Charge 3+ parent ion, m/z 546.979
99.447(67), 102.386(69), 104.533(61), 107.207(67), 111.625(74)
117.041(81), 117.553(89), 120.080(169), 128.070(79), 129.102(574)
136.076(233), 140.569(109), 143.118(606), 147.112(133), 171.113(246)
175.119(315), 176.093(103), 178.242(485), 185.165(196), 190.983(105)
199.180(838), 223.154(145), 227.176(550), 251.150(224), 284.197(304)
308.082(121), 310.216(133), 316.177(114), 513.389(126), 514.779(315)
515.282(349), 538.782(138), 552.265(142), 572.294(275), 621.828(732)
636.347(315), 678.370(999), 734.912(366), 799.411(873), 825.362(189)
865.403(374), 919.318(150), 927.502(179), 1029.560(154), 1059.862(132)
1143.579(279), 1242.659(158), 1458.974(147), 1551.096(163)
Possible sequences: {"GLILVDTKYEFGKR": "99%"}
Theoretical neutral mass: 1637.9141 Da | Matched intensity: 63% | Source protein: Phosphoribosylaminoimidazole-succinocarboxamide synthase (purC, A0A2M8TSY7) | Organism: Prevotella intermedia | Measured neutral mass: 1637.915 Da | Residues the ladder does not order: G1-L2, E10-K13
What each peak is:
175.119: y1
636.347: y5
799.411: y6
927.502: y7
514.779: y8²⁺
1143.579: y9
572.294: y9²⁺
1242.659: y10
621.828: y10²⁺
678.370: y11²⁺
734.912: y12²⁺
171.113: b2
284.197: b3
143.118: a2
199.180: internal LI-CO
227.176: internal LI
120.080: imm(F)
136.076: imm(Y)
515.282: y8²⁺+i

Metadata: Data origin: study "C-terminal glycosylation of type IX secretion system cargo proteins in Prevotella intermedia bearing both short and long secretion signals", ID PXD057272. Species sampled: Prevotella intermedia ATCC 25611 = DSM 20706. Experimental condition: strain: ATCC 25611; medium: brain-heart infusion and tryptic soy broth with hemin, vitamin K and cysteine; time: 24 h growth. Proteins were subjected to digestion with trypsin. Instrument used: Orbitrap Fusion Lumos.